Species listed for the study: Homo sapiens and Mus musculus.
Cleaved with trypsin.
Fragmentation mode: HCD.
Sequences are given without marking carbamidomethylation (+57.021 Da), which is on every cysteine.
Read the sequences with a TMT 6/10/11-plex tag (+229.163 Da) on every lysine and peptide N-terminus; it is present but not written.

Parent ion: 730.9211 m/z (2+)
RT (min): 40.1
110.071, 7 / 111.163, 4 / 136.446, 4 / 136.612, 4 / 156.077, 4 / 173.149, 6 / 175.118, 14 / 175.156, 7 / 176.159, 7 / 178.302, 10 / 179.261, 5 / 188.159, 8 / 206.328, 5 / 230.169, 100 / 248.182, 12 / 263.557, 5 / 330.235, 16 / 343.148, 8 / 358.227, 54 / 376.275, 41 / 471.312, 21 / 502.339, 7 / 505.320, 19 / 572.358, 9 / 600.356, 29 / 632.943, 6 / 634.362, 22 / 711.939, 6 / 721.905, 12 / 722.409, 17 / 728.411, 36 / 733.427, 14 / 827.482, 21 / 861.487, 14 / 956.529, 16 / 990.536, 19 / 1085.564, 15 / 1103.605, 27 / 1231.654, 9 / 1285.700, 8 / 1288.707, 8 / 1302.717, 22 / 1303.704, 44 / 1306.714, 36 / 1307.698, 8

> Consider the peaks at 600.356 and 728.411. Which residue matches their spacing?
Observed 128.055, residue mass 128.059, matched to glutamine (Q).

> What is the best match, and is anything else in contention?
QLEQVEEK (0.99)

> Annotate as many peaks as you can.
230.169 [whole tag] | 358.227 [b1] | 376.275 [y1] | 728.411 [b4] | 600.356 [b3] | 1103.605 [y7] | 634.362 [y3] | 471.312 [b2] | 827.482 [b5] | 990.536 [y6] | 505.320 [y2] | 722.409 [prec-NH3 2+] | 956.529 [b6] | 330.235 [a1] | 1085.564 [b7] | 861.487 [y5] | 733.427 [y4] | 721.905 [prec-H2O 2+] | 572.358 [a3]